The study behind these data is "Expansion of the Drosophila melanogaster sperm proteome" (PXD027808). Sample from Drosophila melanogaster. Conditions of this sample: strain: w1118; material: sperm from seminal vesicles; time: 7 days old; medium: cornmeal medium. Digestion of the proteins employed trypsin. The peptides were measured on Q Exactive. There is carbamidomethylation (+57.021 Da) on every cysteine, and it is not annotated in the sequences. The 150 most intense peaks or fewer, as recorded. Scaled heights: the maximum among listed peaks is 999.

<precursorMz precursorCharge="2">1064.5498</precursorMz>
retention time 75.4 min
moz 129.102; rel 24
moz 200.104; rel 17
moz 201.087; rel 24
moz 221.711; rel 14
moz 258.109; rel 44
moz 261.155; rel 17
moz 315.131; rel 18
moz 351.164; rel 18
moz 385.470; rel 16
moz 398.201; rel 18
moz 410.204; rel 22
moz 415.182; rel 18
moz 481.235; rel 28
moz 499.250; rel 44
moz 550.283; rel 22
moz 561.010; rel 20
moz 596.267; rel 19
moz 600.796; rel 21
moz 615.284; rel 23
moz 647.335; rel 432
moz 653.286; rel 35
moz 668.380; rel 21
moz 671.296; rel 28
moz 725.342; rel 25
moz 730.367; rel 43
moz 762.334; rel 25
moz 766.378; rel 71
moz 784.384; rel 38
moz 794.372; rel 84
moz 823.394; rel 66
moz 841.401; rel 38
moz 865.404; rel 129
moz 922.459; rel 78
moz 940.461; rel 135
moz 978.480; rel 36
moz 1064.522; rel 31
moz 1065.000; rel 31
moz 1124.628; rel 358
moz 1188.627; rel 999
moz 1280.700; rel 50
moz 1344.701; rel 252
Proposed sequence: GAAEGLDGLGVPIIAM(ox)PSTTNK, very high, 99%
PTMs: oxidation on M16 | Molecular formula: C91H154N24O32S | Theoretical neutral mass: 2127.0882 Da | Precursor mass error: -1.5 ppm | Matched intensity: 90% | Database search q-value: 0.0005 | Neutral mass: 2127.085 Da
Annotated peaks: 261.155 = y2, 550.283 = y5, 647.335 = y6, 794.372 = y7, 865.404 = y8, 978.480 = y9, 1188.627 = y11, 1344.701 = y13, 200.104 = b3, 499.250 = b6, 671.296 = b8, 784.384 = b9, 841.401 = b10, 940.461 = b11, 129.102 = y1-H2O, 730.367 = y7-CH4SO, 1124.628 = y11-CH4SO, 481.235 = b6-H2O, 596.267 = b7-H2O, 653.286 = b8-H2O, 766.378 = b9-H2O, 823.394 = b10-H2O, 922.459 = b11-H2O, 201.087 = int. AE, 258.109 = int. AEG, 415.182 = int. EGLD